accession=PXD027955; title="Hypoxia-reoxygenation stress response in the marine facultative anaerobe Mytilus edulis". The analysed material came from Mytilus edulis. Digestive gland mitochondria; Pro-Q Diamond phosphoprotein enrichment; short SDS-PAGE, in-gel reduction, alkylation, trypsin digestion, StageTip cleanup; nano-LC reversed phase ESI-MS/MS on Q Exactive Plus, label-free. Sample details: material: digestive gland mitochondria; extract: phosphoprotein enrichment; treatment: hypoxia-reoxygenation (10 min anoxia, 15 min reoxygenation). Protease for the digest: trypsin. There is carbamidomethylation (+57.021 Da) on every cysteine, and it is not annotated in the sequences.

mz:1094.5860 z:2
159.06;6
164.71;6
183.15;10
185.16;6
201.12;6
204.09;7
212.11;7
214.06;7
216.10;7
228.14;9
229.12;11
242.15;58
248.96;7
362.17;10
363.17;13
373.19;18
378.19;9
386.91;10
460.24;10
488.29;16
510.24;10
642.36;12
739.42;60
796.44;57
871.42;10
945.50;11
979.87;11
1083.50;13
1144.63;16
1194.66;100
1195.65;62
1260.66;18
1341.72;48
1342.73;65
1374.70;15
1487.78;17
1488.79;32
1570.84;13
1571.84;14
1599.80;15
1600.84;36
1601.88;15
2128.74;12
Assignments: {"201.12": "int SL", "229.12": "int DI", "242.15": "b2", "362.17": "int FVD", "373.19": "b3", "378.19": "int MFV", "488.29": "y4", "642.36": "y6", "739.42": "y7", "796.44": "y8", "1194.66": "y12", "1341.72": "y13", "1342.73": "y13 13C", "1374.70": "b12-H2O"}
Best candidate: IQMFVDIFPTSLGPPGPPFK - 0.90
Theoretical neutral mass: 2187.1438 Da
Error: +6.2 ppm
Backbone bonds with an ion: 8 of 19
Protein match: MYOF (MEDL_10205, A0A8S3QE80)
Position in protein: 1690-1709
Taxon: Mytilus edulis
Measured neutral mass: 2187.157 Da